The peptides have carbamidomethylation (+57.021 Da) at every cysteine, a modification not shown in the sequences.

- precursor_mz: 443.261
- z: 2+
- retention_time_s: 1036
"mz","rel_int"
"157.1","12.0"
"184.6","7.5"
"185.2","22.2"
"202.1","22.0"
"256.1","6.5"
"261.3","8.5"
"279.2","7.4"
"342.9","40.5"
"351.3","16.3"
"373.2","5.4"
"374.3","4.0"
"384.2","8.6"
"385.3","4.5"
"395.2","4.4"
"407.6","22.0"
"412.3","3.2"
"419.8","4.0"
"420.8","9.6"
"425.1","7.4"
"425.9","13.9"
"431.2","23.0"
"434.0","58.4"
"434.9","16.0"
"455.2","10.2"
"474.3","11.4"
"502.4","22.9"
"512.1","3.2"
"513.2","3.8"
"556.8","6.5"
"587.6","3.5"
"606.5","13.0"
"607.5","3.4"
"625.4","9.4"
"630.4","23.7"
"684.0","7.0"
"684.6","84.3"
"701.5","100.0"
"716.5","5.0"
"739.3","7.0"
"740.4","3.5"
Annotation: 261.3 y2 | 431.2 y4 | 502.4 y5 | 630.4 y6 | 701.5 y7 | 351.3 y7++ | 185.2 b2 | 256.1 b3 | 384.2 b4 | 455.2 b5 | 512.1 b6 | 625.4 b7 | 739.3 b8 | 157.1 a2 | 434.0 p-H2O++ | 740.4 b8 isotope
Top candidate: ALAQAGLNK 99%
Chemical formula: C38H68N12O12; Backbone bonds with an ion: 7 of 8; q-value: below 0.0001; Observed mass: 884.507 Da

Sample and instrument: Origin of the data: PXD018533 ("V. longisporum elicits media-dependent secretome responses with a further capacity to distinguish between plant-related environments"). The sample under study is from Verticillium longisporum. Recorded for this sample: strain: Vl43; material: culture supernatant (exoproteome); medium: simulated xylem medium; time: 4 days in test medium after 4 days pre-culture. Protease for the digest: trypsin. The measurements used LTQ Orbitrap Velos as the mass spectrometer and CID for fragmentation. Fragments were measured at unit resolution, so match them within 0.5 m/z.